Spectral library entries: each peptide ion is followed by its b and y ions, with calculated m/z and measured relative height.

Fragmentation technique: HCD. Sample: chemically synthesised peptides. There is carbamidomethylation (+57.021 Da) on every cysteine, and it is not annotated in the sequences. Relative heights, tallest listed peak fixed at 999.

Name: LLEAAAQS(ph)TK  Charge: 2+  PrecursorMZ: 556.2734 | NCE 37
998.455;70 <y9>,
885.371;180 <y8>,
756.329;340 <y7>,
685.292;250 <y6>,
614.255;250 <y5>,
543.217;50 <y4>,
415.159;170 <y3>,
356.218;190 <b3>,
307.631;20 <y5++>,
248.160;220 <y2>,
227.175;999 <b2>,
147.113;160 <y1>

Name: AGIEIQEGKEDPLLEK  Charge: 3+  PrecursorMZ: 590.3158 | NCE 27
1157.605;30 <y10>,
1028.562;30 <y9>,
849.451;360 <y15++>,
843.446;40 <y7>,
820.941;180 <y14++>,
764.399;999 <y13++>,
714.403;20 <y6>,
699.877;450 <y12++>,
643.335;140 <y11++>,
599.376;200 <y5>,
585.786;10 <b11++>,
579.306;50 <y10++>,
514.785;50 <y9++>,
484.277;10 <b5>,
389.239;20 <y3>,
371.193;90 <b4>,
276.155;40 <y2>,
242.150;100 <b3>,
147.113;40 <y1>,
129.066;50 <b2>

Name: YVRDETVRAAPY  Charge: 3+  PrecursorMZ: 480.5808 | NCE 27
638.836;20 <y11++>,
629.831;20 <b11++>,
589.302;30 <y10++>,
581.304;999 <b10++>,
577.309;10 <y5>,
545.786;70 <b9++>,
510.267;30 <b8++>,
279.134;170 <y2>,
182.081;50 <y1>

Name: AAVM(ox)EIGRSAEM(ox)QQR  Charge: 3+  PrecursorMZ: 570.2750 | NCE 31
865.383;50 <y7>,
819.390;60 <y14++>,
783.872;320 <y13++>,
734.338;999 <y12++>,
707.314;60 <y5>,
660.820;869 <y11++>,
596.299;340 <y10++>,
578.271;50 <y4>,
539.757;340 <y9++>,
518.228;20 <b5>,
511.246;20 <y8++>,
466.237;10 <b9++>,
431.236;30 <y3>,
422.721;10 <b8++>,
389.185;50 <b4>,
303.178;20 <y2>,
242.150;160 <b3>,
175.119;40 <y1>,
143.081;190 <b2>

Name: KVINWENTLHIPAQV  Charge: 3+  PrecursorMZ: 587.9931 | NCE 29
1348.737;120 <b11>,
1235.653;40 <b10>,
1098.594;90 <b9>,
985.510;20 <b8>,
884.462;30 <b7>,
822.946;390 <b14++>,
770.420;60 <b6>,
758.917;999 <b13++>,
723.399;100 <b12++>,
674.872;889 <b11++>,
641.377;110 <b5>,
618.330;859 <b10++>,
561.301;20 <y10++>,
493.259;30 <b8++>,
455.298;40 <b4>,
414.235;30 <y4>,
385.713;30 <b6++>,
341.255;80 <b3>,
321.192;20 <b5++>,
246.145;50 <y2>,
228.171;30 <b2>,
118.086;440 <y1>

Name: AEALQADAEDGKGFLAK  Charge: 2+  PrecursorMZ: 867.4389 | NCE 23
1587.765;250 <b16>,
1349.670;412 <y13>,
1221.611;999 <y12>,
1150.574;724 <y11>,
1035.547;549 <y10>,
1014.437;250 <b10>,
767.399;924 <y15++>,
731.880;462 <y14++>,
720.440;287 <y7>,
699.331;312 <b7>,
675.338;437 <y13++>,
584.304;425 <b6>,
385.208;599 <b4>,
331.234;287 <y3>,
272.124;937 <b3>,
218.150;325 <y2>,
201.087;387 <b2>,
147.113;350 <y1>

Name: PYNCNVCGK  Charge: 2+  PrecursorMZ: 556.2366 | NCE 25
1014.413;440 <y8>,
908.339;50 <b7>,
851.350;999 <y7>,
748.308;70 <b6>,
737.307;180 <y6>,
649.240;40 <b5>,
577.276;90 <y5>,
535.197;10 <b4>,
507.710;130 <y8++>,
463.233;50 <y4>,
426.179;20 <y7++>,
375.166;120 <b3>,
364.165;240 <y3>,
261.123;360 <b2>,
204.134;160 <y2>,
147.113;30 <y1>

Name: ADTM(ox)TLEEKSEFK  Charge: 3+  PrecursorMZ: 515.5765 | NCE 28
1110.568;120 <y9>,
1009.520;80 <y8>,
896.436;170 <y7>,
767.393;90 <y6>,
737.343;559 <y12++>,
679.829;999 <y11++>,
638.351;70 <y5>,
629.305;370 <y10++>,
555.787;380 <y9++>,
510.256;420 <y4>,
505.264;100 <y8++>,
448.722;60 <y7++>,
435.154;10 <b4>,
423.224;20 <y3>,
384.200;110 <y6++>,
319.679;40 <y5++>,
294.181;320 <y2>,
288.119;60 <b3>,
187.071;370 <b2>,
147.113;130 <y1>

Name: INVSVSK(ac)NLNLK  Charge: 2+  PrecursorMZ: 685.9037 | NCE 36
1257.716;90 <y11>,
1143.673;180 <y10>,
1044.605;440 <y9>,
957.573;170 <y8>,
858.504;440 <y7>,
771.472;100 <y6>,
601.367;150 <y5>,
487.324;100 <y4>,
414.235;50 <b4>,
374.240;170 <y3>,
327.203;180 <b3>,
260.197;120 <y2>,
228.134;999 <b2>,
147.113;140 <y1>

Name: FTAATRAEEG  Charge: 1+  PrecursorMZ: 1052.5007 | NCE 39
977.469;270 <b9>,
848.426;567 <b8>,
804.385;324 <y8>,
733.348;135 <y7>,
662.310;189 <y6>,
648.346;810 <b6>,
561.263;297 <y5>,
391.198;621 <b4>,
320.160;864 <b3>,
249.123;999 <b2>

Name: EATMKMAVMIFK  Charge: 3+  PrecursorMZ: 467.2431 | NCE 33
967.547;80 <y8>,
862.416;20 <b8>,
839.452;200 <y7>,
763.348;30 <b7>,
708.411;250 <y6>,
692.311;20 <b6>,
637.374;240 <y5>,
635.840;30 <y11++>,
600.321;50 <y10++>,
549.797;20 <y9++>,
538.306;789 <y4>,
484.277;100 <y8++>,
407.265;450 <y3>,
319.191;10 <y5++>,
294.181;999 <y2>,
269.657;50 <y4++>,
204.136;10 <y3++>,
201.087;60 <b2>,
147.113;370 <y1>

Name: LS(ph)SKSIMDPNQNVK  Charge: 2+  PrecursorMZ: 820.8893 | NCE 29
1145.562;420 <y10>,
1058.530;200 <y9>,
945.446;519 <y8>,
814.405;310 <y7>,
699.378;999 <y6>,
680.848;50 <y12++>,
637.332;70 <y11++>,
360.224;50 <y3>,
147.113;40 <y1>

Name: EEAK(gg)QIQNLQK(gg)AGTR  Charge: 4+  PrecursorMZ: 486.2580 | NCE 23
1001.549;70 <y8>,
887.506;60 <y7>,
813.410;30 <b6>,
774.422;160 <y6>,
700.326;50 <b5>,
685.879;100 <y11++>,
648.831;20 <b10++>,
646.363;230 <y5>,
621.849;769 <y10++>,
604.994;30 <y14+++>,
584.801;30 <b9++>,
565.307;999 <y9++>,
561.980;330 <y13+++>,
538.301;160 <y12+++>,
537.281;20 <b12+++>,
501.278;579 <y8++>,
471.238;20 <b7++>,
457.588;70 <y11+++>,
444.257;180 <y7++>,
414.902;130 <y10+++>,
407.209;30 <b6++>,
404.225;569 <y4>,
387.714;120 <y6++>,
377.207;70 <y9+++>,
350.667;20 <b5++>,
333.188;549 <y3>,
323.685;350 <y5++>,
286.637;10 <b4++>,
276.167;50 <y2>,
259.092;80 <b2>,
202.616;10 <y4++>,
175.119;40 <y1>